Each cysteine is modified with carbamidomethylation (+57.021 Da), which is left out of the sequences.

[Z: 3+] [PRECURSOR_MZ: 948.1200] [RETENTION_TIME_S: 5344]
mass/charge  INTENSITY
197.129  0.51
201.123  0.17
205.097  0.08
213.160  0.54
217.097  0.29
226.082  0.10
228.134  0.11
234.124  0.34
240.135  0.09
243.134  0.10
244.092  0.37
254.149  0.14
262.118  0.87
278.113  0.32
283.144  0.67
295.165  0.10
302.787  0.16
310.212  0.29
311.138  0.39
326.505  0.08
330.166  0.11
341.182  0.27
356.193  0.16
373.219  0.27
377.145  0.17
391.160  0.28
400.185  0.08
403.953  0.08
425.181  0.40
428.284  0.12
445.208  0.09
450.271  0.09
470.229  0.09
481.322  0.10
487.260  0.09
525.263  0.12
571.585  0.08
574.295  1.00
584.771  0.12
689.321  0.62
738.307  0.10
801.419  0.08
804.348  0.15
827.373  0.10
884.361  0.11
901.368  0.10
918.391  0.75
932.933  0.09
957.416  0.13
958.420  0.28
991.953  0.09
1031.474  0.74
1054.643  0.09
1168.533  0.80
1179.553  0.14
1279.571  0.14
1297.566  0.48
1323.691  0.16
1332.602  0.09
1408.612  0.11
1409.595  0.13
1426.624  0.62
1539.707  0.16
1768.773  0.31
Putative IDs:
- LVFNESGITLDNIEEHLNDDSNPTR - near certain
Modifications: none
Molecular formula: C120H188N34O46
Precursor mass error: -1.2 ppm
Intensity explained: 61%
Cleavages seen: 15 of 24
Taxon: Saccharomyces cerevisiae
Interpreted peaks: 373.219 (y_3); 487.260 (y_4); 574.295 (y_5); 689.321 (y_6); 804.348 (y_7); 918.391 (y_8); 1031.474 (y_9); 1168.533 (y_10); 584.771 (y_10(2+)); 1297.566 (y_11); 1426.624 (y_12); 1539.707 (y_13); 827.373 (y_14(2+)); 1768.773 (y_15); 991.953 (y_17(2+)); 213.160 (b_2); 356.193 (y_3-17); 901.368 (y_8-17); 1279.571 (y_11-18); 1408.612 (y_12-18); 1409.595 (y_12-17); 226.082 (int NE-18); 228.134 (int NI); 234.124 (int FN-28); 243.134 (int IE); 244.092 (int NE); 262.118 (int FN); 330.166 (int TLD); 391.160 (int FNE); 400.185 (int SNPT)

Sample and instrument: Sample: Saccharomyces cerevisiae. Conditions of this sample: medium: YPD. Protein cleavage by trypsin. Data were collected on Q Exactive HF.